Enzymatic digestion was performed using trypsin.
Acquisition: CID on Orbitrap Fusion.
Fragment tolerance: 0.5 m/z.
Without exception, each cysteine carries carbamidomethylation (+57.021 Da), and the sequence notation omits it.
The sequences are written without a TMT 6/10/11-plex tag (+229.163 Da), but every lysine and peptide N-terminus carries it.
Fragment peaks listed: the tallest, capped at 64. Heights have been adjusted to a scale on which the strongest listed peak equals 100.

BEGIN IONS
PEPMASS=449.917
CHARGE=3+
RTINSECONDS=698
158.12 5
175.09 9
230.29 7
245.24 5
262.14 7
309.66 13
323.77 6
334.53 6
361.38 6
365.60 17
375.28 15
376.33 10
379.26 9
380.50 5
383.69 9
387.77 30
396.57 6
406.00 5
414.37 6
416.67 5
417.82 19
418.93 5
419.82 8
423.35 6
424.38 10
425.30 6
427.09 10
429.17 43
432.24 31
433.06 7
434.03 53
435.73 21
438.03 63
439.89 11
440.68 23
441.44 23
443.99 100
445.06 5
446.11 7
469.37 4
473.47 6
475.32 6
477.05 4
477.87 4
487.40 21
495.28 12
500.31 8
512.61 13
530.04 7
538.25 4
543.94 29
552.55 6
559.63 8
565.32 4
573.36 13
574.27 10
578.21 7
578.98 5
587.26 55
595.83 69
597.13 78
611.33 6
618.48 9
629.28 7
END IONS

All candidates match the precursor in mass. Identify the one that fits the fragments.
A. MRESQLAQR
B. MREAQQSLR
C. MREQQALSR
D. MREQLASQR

The answer is C.

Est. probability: 0.99
Identified fragments:
175.09,y1
262.14,y2
375.28,y3
387.77,b4^2+
443.99,parent-H2O^3+
487.40,b6^2+
543.94,b7^2+
587.26,b8^2+
618.48,a3